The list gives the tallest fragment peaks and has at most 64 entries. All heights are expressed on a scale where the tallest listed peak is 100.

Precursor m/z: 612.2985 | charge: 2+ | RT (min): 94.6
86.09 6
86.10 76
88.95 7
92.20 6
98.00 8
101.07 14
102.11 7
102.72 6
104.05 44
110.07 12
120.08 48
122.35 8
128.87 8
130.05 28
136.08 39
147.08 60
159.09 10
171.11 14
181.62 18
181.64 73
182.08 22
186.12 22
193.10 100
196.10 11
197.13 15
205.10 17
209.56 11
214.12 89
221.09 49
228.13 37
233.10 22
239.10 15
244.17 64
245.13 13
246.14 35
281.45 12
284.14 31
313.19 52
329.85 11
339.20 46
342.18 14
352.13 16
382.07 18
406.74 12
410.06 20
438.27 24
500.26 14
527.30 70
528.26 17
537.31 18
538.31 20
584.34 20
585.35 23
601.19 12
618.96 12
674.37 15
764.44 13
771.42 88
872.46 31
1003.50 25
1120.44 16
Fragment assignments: 244.17 [y2] | 527.30 [y4] | 674.37 [y5] | 771.42 [y6] | 872.46 [y7] | 1003.50 [y8] | 221.09 [b2] | 352.13 [b3] | 193.10 [a2] | 342.18 [int PFP] | 528.26 [int PFPW] | 104.05 [imm(M)] | 120.08 [imm(F)] | 136.08 [imm(Y)] | 159.09 [imm(W)]
Possible identities:
#1 GYMTPFPWPK: confident, 99%
Modified residues: none | Chemical formula: C61H82N12O13S | Calculated monoisotopic mass: 1222.5845 Da | Bond coverage: 6 of 9 | Source protein: Probable methyltransferase PMT14 (At4g18030, Q94EJ6) | Species: Arabidopsis thaliana

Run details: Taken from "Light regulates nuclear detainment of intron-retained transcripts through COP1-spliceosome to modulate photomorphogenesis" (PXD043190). Source species: Arabidopsis thaliana. Sample details: genotype: DCS2 overexpression (YFP tag); treatment: immunoprecipitation bait DCS2 (YFP tag). The digest was prepared with trypsin. Recorded with HCD fragmentation (instrument: Orbitrap Fusion).